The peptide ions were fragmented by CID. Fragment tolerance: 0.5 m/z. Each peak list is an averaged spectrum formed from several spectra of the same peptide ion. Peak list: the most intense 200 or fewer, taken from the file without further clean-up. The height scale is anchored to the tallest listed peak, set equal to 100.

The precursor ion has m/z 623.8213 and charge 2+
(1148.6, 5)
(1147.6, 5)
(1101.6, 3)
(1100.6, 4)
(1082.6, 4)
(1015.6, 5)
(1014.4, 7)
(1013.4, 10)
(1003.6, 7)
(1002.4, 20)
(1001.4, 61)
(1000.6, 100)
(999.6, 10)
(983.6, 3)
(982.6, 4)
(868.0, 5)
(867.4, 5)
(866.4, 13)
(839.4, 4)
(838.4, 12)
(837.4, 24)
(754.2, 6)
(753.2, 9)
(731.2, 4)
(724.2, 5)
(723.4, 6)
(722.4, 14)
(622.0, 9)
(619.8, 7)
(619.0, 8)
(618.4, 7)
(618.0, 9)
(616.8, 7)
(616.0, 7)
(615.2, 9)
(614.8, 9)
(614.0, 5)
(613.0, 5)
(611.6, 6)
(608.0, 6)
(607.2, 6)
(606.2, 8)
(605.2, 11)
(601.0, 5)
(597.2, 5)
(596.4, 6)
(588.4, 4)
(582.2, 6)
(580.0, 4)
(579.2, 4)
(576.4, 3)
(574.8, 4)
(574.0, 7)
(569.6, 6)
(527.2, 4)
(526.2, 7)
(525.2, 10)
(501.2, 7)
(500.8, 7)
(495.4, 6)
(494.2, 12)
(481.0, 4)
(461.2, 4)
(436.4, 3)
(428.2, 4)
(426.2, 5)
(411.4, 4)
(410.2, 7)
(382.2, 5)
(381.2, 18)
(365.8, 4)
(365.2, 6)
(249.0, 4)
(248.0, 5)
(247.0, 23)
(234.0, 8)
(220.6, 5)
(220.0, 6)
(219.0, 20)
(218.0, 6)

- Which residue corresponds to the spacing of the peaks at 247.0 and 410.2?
  The observed gap, 163.2, agrees with the residue mass of tyrosine (Y), 163.1.

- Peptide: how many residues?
  It contains 10 residues.

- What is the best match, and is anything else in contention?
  {"VFYDVELFSK": "99%"}

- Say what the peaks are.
  a2 (219.0), y2 (234.0), b2 (247.0), y3 (381.2), b3 (410.2), y4 (494.2), b4 (525.2), y5-H2O (605.2), parent-H2O^2+ (614.8), y6 (722.4), y6 isotope (723.4), b6 (753.2), y7 (837.4), y7 isotope (838.4), b7 (866.4), b7 isotope (867.4), y8 (1000.6), y8 isotope (1001.4), b8 (1013.4), b8 isotope (1014.4), b9-H2O (1082.6), b9 (1100.6), b9 isotope (1101.6), y9 (1147.6), y9 isotope (1148.6)

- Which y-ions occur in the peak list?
  y2, y3, y4, y6, y7, y8 and y9.

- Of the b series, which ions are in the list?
  b2, b3, b4, b6, b7, b8 and b9.

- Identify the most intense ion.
  The peak at m/z 1000.6 is assigned to y8, which represents the last 8 residues (YDVELFSK), charge 1+.